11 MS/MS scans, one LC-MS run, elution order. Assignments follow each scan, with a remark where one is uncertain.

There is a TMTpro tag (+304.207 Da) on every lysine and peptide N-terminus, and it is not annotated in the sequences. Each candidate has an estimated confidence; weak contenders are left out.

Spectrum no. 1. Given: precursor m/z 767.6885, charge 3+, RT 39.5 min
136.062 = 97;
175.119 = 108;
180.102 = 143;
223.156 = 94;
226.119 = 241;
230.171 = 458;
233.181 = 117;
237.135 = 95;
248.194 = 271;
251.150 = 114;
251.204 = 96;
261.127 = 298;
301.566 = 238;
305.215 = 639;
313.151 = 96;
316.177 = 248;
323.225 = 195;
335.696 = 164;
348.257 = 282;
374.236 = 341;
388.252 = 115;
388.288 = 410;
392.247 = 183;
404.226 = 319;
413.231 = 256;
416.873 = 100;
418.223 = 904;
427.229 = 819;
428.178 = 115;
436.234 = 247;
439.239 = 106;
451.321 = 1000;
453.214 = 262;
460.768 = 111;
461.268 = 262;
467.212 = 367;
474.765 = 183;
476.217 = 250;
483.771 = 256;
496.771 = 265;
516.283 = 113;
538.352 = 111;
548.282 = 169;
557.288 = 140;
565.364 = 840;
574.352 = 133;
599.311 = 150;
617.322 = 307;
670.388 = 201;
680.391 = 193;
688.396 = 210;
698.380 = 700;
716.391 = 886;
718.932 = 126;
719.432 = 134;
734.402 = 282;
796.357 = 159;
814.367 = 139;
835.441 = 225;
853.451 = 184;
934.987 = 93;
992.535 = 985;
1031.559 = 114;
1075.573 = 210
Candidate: unassigned

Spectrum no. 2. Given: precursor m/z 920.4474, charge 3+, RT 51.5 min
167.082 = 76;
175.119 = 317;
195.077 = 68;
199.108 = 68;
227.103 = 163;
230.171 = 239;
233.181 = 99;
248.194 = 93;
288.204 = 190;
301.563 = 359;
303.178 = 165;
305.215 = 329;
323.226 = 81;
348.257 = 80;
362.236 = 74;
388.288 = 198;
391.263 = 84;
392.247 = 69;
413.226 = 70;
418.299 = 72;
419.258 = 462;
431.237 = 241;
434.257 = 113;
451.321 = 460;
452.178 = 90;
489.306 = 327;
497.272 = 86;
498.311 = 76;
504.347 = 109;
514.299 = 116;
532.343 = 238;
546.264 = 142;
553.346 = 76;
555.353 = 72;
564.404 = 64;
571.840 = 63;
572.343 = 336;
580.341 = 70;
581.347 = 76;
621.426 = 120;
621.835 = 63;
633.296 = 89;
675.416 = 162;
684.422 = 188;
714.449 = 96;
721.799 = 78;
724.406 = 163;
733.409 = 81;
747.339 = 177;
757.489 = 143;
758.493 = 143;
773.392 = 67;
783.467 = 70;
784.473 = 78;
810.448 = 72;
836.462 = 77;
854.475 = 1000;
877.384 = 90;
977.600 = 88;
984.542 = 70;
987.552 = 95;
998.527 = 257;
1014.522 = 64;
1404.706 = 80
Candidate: unknown

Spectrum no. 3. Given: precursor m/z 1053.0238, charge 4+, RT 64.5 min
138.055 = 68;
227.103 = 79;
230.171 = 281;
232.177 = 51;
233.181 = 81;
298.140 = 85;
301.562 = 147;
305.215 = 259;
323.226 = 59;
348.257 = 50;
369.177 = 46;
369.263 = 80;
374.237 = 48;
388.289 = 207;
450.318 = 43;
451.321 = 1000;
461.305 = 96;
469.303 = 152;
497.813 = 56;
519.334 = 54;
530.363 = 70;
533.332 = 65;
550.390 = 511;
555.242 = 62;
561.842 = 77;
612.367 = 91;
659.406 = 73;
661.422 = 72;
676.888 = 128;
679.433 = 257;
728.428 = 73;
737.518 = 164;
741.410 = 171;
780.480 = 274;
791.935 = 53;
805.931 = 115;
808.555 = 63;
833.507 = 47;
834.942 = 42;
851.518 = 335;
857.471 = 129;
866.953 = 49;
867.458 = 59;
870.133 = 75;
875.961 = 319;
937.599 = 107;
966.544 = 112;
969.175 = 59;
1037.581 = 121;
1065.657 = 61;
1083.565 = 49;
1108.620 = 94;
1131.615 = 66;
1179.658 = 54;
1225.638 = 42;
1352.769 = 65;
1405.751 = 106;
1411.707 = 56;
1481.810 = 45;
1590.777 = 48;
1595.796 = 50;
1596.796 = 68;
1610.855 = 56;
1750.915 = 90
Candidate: no reliable match

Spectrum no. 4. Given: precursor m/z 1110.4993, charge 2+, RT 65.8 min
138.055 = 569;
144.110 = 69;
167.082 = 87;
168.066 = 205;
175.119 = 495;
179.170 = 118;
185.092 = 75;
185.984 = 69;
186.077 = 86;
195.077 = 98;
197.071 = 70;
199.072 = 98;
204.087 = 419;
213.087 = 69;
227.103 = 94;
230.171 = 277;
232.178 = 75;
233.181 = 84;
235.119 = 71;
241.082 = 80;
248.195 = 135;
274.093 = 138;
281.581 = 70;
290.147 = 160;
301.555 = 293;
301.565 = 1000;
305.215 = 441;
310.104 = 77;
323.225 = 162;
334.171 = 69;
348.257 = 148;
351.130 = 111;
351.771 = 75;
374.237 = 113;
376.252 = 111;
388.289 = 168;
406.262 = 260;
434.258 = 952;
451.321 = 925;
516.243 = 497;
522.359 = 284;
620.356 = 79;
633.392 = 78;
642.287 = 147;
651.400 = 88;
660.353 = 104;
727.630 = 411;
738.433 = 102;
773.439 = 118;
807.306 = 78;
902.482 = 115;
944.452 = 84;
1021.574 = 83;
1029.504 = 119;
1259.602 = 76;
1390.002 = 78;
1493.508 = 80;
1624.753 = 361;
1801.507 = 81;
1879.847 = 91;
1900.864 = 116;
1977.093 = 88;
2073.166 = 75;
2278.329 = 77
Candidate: no peptide assigned

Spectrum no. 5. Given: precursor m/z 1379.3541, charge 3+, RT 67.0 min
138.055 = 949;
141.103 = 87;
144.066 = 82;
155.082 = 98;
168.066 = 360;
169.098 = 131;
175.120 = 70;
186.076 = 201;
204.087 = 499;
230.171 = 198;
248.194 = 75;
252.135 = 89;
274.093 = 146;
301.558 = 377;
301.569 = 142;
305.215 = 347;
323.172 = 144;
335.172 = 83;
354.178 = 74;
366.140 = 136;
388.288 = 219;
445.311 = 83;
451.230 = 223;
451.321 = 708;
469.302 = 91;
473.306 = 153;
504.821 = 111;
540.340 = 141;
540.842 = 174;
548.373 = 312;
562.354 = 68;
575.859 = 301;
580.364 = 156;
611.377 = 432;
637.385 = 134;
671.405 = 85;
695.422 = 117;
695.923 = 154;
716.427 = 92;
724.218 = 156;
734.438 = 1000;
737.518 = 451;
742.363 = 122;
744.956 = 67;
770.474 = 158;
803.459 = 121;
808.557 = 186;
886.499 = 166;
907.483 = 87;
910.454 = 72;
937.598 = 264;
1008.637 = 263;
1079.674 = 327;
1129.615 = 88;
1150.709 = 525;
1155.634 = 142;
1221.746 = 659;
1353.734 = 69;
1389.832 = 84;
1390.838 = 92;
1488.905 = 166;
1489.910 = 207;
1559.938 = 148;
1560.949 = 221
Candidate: none found

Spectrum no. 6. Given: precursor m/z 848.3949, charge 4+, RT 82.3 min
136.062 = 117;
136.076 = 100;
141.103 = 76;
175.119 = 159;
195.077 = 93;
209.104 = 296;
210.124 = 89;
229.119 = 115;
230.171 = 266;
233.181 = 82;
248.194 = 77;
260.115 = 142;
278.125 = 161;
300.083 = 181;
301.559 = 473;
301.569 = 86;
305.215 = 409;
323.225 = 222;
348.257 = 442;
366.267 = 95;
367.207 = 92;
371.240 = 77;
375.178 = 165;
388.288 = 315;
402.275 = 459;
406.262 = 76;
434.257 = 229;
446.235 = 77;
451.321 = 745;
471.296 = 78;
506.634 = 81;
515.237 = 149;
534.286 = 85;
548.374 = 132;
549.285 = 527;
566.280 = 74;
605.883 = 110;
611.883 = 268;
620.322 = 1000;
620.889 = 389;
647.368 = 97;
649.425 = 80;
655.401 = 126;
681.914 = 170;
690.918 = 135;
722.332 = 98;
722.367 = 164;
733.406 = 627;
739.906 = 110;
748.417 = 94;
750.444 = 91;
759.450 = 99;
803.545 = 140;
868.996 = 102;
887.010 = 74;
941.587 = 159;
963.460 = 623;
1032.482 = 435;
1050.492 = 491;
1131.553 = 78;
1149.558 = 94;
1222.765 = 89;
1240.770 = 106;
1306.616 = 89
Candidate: none found

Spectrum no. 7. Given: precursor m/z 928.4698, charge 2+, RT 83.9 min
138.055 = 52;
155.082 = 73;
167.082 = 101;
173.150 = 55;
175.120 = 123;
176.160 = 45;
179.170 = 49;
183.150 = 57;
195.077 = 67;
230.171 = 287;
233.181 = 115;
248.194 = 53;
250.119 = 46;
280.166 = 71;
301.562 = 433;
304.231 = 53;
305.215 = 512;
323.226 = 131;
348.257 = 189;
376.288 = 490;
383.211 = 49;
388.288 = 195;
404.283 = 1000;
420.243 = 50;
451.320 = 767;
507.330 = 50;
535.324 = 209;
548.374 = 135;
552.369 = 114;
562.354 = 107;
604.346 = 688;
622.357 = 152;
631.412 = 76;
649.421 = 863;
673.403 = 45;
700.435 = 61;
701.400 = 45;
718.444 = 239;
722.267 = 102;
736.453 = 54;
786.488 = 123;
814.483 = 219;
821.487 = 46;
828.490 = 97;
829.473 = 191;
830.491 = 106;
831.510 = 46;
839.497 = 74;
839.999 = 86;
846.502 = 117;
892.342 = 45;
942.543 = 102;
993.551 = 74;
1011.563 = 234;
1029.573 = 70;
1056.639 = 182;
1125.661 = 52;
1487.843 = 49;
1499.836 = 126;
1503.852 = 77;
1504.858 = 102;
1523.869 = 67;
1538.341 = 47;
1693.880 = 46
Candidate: VMS[Phospho]PLQS[Phospho]PTK
Posterior probability: 0.65
Close rivals: -
Explained peaks: 451.320 [y1], 552.369 [y2], 649.421 [y3], 404.283 [b1], 535.324 [b2], 631.412 [y3-18], 718.444 [y4-98], 846.502 [y5-98], 1056.639 [y7-98], 604.346 [b3-98], 701.400 [b4-98], 814.483 [b5-98], 942.543 [b6-98], 376.288 [a1], 507.330 [a2], 305.215 [tag ion]

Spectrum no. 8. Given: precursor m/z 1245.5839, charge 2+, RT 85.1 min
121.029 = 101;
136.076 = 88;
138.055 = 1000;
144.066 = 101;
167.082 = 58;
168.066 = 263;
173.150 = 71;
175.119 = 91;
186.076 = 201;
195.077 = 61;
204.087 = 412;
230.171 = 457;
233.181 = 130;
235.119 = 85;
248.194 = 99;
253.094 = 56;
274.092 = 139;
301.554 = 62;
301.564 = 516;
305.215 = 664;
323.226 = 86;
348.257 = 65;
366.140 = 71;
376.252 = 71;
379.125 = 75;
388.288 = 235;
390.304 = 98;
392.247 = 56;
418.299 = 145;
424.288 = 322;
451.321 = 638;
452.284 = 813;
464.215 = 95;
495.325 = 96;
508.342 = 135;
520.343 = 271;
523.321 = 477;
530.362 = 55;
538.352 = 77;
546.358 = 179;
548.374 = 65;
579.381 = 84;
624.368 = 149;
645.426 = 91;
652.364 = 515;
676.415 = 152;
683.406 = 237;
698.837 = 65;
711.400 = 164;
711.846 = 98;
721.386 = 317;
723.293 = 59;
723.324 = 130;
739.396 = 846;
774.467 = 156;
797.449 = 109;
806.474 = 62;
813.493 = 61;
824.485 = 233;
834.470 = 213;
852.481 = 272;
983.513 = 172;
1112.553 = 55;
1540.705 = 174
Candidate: FAESLPSDEEGENYS[Phospho]K
Posterior probability: 0.90
Close rivals: -
Formula: C93[13C]14H163N20[15N]4O41P
Share of listed intensity explained: 52%
Protein match: Proenkephalin-A (Penk, P22005)
Location: 238-253
Organism: Mus musculus
Explained peaks: 451.321 [y1], 452.284 [b1], 523.321 [b2], 652.364 [b3], 739.396 [b4], 852.481 [b5], 520.343 [y2-98], 683.406 [y3-98], 797.449 [y4-98], 983.513 [y6-98], 1112.553 [y7-98], 1540.705 [y11-98], 721.386 [b4-18], 834.470 [b5-18], 424.288 [a1], 495.325 [a2], 624.368 [a3], 711.400 [a4], 824.485 [a5], 136.076 [immonium Y], 305.215 [tag ion]

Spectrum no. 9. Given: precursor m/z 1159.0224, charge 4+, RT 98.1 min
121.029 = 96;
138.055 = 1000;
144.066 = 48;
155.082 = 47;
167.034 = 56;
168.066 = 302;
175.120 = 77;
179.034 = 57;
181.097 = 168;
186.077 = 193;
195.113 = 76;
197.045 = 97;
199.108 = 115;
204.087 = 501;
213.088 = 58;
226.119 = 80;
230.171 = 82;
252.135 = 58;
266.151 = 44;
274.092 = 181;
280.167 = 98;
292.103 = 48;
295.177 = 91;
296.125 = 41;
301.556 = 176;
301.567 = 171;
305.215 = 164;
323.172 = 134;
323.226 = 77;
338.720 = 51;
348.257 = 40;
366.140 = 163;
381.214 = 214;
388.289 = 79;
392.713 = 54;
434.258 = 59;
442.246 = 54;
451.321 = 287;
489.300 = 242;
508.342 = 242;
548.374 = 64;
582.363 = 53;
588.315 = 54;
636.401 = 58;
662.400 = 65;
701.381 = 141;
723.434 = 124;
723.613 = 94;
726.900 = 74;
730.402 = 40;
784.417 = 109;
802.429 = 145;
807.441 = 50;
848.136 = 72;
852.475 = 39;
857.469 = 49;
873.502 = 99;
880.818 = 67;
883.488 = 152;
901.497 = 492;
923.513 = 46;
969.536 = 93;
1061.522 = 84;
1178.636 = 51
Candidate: not identified

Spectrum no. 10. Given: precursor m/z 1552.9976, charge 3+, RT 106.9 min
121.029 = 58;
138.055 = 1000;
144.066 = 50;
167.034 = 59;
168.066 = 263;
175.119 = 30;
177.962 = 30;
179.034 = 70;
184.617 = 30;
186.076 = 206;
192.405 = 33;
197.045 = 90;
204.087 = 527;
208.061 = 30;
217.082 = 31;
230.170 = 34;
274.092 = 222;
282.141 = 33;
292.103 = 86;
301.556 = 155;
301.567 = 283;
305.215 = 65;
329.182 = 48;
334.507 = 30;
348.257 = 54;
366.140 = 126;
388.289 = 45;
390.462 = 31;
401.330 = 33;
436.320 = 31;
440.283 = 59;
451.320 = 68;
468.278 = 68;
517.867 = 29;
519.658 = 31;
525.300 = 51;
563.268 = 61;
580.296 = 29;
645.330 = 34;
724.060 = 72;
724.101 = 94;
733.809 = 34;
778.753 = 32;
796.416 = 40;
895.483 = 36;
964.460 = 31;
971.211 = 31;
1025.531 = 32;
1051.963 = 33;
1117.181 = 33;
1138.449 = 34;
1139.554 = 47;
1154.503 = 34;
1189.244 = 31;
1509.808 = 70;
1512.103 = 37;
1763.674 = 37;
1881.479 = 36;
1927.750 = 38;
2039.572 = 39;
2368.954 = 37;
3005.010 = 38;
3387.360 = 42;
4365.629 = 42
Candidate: no reliable match

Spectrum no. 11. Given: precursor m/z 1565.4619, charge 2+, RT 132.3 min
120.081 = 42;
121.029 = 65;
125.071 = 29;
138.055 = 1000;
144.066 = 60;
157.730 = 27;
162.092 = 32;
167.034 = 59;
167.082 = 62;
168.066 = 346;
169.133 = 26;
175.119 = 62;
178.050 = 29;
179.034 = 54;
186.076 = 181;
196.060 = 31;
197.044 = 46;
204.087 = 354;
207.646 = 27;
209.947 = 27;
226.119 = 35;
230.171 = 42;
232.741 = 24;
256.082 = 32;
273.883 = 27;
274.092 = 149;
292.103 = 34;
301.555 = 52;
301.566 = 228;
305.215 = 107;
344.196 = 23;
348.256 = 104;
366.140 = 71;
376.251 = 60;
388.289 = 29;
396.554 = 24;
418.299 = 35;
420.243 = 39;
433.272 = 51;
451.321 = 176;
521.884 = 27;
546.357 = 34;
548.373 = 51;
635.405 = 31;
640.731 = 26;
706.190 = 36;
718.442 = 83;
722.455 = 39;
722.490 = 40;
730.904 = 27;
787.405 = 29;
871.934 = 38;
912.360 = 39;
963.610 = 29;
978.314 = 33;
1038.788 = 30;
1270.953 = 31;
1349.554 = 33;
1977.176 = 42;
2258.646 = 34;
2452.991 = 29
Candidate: unidentified

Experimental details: Taxonomy: Mus musculus. Experimental condition: material: brain. Digestion enzyme: trypsin. Instrument = Q Exactive HF; fragmentation = HCD.